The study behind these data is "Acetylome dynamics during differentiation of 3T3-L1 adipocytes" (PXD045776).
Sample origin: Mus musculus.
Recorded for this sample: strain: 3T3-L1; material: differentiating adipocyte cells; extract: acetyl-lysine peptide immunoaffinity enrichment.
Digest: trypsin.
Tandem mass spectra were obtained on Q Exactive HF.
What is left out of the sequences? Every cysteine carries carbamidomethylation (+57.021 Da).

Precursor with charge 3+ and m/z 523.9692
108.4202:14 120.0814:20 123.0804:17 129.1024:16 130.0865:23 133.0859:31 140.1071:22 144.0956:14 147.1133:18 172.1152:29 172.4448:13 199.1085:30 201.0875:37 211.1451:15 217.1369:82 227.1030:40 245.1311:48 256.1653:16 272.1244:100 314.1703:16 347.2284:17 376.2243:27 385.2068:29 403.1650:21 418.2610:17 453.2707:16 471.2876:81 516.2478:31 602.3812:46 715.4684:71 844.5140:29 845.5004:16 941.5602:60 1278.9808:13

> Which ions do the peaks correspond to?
{"272.1244": "int AEA", "217.1369": "a2", "471.2876": "y8++", "715.4684": "y6", "941.5602": "y8", "245.1311": "b2", "602.3812": "y5", "227.1030": "int PE", "201.0875": "int AE", "516.2478": "b5", "199.1085": "int PE-CO", "385.2068": "int IAEA", "844.5140": "y7", "130.0865": "y1-NH3", "147.1133": "y1", "347.2284": "y3", "418.2610": "y4", "129.1024": "y1-H2O", "453.2707": "int IPEL", "314.1703": "int IAE", "256.1653": "int K(+56.03)A", "211.1451": "int IP"}

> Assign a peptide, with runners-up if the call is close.
1) MIAEAIPELK(+56.03)ASIK (0.90)

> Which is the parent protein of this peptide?
Malate dehydrogenase, mitochondrial (Mdh2, P08249), residues 315 to 328.

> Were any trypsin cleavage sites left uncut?
No, none.